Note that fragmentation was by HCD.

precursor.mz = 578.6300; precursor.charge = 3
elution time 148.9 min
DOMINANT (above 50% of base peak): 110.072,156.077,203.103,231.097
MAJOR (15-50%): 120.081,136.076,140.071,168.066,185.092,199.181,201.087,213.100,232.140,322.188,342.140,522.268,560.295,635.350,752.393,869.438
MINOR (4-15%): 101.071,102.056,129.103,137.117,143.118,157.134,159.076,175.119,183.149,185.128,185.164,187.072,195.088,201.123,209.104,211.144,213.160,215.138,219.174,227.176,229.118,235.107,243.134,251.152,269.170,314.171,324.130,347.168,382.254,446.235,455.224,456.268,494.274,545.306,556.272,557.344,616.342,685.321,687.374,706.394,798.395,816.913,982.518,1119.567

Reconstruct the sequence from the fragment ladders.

Precursor neutral mass is 1732.868 Da (m/z 578.6300, charge state 3+).

y ladder as read from the C-terminus, with water plus a proton (19.018) as the base:
y1 156.077: +137.059 = H
y2 213.100: +57.023 = G
y3 342.140: +129.040 = E
y4 455.224: +113.084 = L/I
y5 556.272: +101.048 = T
y6 685.321: +129.049 = E
y7 798.395: +113.074 = L/I
y8 869.438: +71.043 = A
y9 982.518: +113.080 = L/I
y10 1119.567: +137.049 = H
What remains between the final y ion and the whole peptide (MH+)? 614.31 = a gap, not read here

What the steps support is <gap 614.31>HLALETLEGH; they leave the rest open. Mass does not tell L from I, so L stands for either.

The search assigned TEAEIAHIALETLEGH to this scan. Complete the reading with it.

614.31 = TEAEIA (calculated 614.291)
Peptide mass: 1732.863 Da (calculated).

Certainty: 99%
Annotated peaks: 102.056 is Imm-E; 110.072 is Imm-H; 156.077 is y(1); 157.134 is internal-IA-CO; 159.076 is internal-EG-CO; 185.128 is internal-IA; 187.072 is internal-EG; 195.088 is y(2)-H2O; 201.087 is internal-EA; 203.103 is a(2); 209.104 is internal-AH; 213.100 is y(2); 215.138 is internal-TL; 231.097 is b(2); 243.134 is internal-EI; 251.152 is internal-HI; 314.171 is internal-AEI; 322.188 is internal-IAH; 324.130 is y(3)-H2O; 342.140 is y(3); 455.224 is y(4); 556.272 is y(5); 560.295 is y(10)(2+); 685.321 is y(6); 752.393 is y(14)(2+); 798.395 is y(7); 816.913 is y(15)(2+); 869.438 is y(8); 982.518 is y(9); 1119.567 is y(10)